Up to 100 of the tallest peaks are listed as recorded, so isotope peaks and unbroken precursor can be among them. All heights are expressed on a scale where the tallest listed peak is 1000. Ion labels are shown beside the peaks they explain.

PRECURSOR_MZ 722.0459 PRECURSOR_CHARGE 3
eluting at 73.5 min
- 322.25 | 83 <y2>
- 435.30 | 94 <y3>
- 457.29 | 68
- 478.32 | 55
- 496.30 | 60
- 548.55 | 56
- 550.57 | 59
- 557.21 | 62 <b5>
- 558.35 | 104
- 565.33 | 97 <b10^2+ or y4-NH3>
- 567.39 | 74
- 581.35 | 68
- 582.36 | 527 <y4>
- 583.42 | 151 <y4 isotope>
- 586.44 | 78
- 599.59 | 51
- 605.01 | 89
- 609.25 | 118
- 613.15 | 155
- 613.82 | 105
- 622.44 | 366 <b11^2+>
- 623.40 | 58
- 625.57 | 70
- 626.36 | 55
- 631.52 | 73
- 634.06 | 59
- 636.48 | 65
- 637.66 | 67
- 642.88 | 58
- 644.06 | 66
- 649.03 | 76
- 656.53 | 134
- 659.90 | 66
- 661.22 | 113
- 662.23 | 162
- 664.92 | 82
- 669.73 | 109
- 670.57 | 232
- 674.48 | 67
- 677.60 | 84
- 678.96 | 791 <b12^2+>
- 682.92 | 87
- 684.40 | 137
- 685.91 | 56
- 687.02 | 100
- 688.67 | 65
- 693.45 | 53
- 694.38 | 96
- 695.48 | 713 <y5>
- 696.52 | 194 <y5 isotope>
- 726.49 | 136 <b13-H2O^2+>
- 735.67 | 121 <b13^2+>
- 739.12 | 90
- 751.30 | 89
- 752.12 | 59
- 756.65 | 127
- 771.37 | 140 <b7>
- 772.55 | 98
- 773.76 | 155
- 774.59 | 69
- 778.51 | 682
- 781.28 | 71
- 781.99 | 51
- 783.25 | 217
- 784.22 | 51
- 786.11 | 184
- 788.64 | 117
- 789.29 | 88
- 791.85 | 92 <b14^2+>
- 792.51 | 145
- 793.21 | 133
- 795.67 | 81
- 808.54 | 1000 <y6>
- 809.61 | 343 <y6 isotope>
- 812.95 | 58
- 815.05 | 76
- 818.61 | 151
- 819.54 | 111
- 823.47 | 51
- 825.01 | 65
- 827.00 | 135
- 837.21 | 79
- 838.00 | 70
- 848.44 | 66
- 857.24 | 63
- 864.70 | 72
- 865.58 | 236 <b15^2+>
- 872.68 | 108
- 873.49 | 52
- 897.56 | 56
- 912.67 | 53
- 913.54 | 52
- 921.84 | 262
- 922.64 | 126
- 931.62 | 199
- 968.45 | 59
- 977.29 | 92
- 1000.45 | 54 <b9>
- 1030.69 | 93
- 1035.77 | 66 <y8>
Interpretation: SANFHDVTQENILLFIFR, firm, 99%
Calculated mass: 2163.1113 Da; Bond coverage: 10 of 17; Residues whose order the peaks leave open: S1-H5, D6-V7, T8-Q9, F17-R18

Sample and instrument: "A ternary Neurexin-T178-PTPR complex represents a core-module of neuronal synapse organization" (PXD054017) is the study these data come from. Organisms in this study: Mus musculus and Rattus norvegicus. Sample details: material: brain membrane fraction; treatment: control IgG affinity purification; method: Orbitrap Elite, CID top10. Digestion of the proteins employed trypsin. The fragmentation method was CID. MS2 resolution: low (0.5 m/z tolerance).